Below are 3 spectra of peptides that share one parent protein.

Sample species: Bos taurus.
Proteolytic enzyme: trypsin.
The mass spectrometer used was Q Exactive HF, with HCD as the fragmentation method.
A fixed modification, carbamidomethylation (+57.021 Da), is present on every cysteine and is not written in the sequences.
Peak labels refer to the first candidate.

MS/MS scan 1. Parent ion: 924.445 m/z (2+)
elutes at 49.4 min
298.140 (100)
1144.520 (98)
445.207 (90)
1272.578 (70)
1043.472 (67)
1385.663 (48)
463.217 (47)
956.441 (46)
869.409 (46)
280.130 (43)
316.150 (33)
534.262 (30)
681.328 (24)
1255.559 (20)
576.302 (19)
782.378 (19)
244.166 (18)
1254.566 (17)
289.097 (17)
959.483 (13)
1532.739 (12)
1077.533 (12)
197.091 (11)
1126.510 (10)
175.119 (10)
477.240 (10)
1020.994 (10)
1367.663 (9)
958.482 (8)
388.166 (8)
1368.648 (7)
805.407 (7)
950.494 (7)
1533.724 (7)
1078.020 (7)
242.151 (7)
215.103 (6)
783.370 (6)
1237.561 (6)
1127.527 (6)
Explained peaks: y1 at 175.12 | y5 at 477.24 | y6 at 534.26 | y7 at 681.33 | y8 at 782.38 | y9 at 869.41 | y10 at 956.44 | y11 at 1043.47 | y12 at 1144.52 | y13 at 1272.58 | y14 at 1385.66 | y15 at 1532.74 | b2 at 215.10 | b3 at 316.15 | b4 at 463.22 | b5 at 576.30 | b7 at 805.41 | y12-H2O at 1126.51 | y13-H2O at 1254.57 | y13-NH3 at 1255.56 | y14-H2O at 1367.66 | y14-NH3 at 1368.65 | b2-H2O at 197.09 | b3-H2O at 298.14 | b4-H2O at 445.21 | int(LQ) at 242.15
Candidates:
#1 [Acetyl]-ATTFLQTSSSTFGGGSTR	very strong

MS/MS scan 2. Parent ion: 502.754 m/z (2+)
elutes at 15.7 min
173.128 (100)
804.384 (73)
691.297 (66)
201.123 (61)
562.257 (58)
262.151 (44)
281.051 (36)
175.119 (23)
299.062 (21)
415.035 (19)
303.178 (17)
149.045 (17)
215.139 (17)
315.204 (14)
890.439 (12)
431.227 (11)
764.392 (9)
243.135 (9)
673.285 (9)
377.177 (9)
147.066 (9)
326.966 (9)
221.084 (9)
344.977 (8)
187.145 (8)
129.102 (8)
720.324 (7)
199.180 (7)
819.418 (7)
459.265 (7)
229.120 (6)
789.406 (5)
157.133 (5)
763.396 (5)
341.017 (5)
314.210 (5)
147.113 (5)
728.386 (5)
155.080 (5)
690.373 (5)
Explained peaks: y1 at 175.12 | y2 at 262.15 | y3 at 377.18 | y5 at 562.26 | y6 at 691.30 | y7 at 804.38 | b2 at 201.12 | b3 at 314.21 | y6-H2O at 673.29 | a2 at 173.13 | int(LE-CO) at 215.14 | int(LE) at 243.14
Candidates:
#1 SLLEGQDSR	very strong

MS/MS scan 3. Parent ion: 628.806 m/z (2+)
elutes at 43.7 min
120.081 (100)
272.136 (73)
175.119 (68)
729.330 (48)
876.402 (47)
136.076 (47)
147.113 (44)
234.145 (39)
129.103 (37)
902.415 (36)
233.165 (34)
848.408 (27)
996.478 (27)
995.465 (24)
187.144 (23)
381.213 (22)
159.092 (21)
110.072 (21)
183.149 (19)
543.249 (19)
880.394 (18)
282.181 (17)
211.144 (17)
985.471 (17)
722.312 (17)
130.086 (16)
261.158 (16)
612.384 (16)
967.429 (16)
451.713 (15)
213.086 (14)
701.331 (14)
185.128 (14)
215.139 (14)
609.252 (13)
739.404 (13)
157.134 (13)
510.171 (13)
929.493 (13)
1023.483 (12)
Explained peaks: y1 at 147.11 | y2 at 234.15 | y3 at 381.21 | y8 at 985.47 | b2 at 272.14 | b5 at 543.25 | b6 at 729.33 | b7 at 876.40 | b8 at 1023.48 | y1-H2O at 129.10 | y1-NH3 at 130.09 | a6 at 701.33 | a7 at 848.41 | imm F at 120.08 | imm W at 159.09
Candidates:
#1 RDAEAWFFSK	very strong

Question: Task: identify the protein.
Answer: KRT15 protein (KRT15, Q17QL7).

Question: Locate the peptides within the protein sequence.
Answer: ATTFLQTSSSTFGGGSTR (2-19), RDAEAWFFSK (289-298), SLLEGQDSR (406-414).

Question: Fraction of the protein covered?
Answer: 8% of the protein: 37 of 453 residues.